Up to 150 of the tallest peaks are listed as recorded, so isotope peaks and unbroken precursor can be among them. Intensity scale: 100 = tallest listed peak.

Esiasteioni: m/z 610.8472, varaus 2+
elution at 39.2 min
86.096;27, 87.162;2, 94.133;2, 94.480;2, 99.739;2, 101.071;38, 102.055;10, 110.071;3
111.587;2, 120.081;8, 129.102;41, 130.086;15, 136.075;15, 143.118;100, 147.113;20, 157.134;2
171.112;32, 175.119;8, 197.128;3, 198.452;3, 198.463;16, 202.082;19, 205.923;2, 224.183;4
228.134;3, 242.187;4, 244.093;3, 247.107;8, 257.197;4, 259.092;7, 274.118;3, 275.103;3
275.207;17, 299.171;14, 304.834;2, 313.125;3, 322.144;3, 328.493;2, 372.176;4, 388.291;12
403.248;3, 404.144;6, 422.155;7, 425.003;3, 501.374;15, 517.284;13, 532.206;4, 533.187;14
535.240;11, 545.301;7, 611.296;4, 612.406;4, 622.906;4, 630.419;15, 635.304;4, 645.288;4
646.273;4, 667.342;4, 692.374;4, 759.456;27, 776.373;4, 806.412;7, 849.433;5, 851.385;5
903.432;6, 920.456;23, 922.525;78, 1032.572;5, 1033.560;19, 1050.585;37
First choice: AVQYEELLKK
Assignment confidence: confident, 99%
Lower-ranked matches: -
Modified residues: none | Molecular formula: C56H93N13O17 | Cleavages seen: 8 of 9 | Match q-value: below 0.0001 | Order taken from the database: A1-V2
Identified fragments:
86.096 imm L/I
101.071 imm Q
102.055 imm E
129.102 y1-H2O
130.086 y1-NH3
136.075 imm Y
143.118 a2
147.113 y1
171.112 b2
228.134 int VQ
242.187 int LK
257.197 y2-H2O
259.092 int EE
275.207 y2
299.171 b3
372.176 int EEL
388.291 y3
404.144 int YEE-H2O
422.155 int YEE
501.374 y4
517.284 y8-NH3 2+
535.240 int YEEL
630.419 y5
759.456 y6
922.525 y7
1032.572 y8-H2O
1033.560 y8-NH3
1050.585 y8

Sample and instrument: The sample analysed here came from Schistosoma mansoni. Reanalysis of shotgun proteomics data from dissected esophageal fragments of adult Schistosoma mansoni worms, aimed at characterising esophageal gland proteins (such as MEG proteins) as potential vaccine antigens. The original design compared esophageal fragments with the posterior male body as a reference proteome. Recorded for this sample: material: esophageal fragment of adult worm; time: adult, 45 days after mouse infection. enzyme=trypsin. Note that the instrument was Q Exactive HF.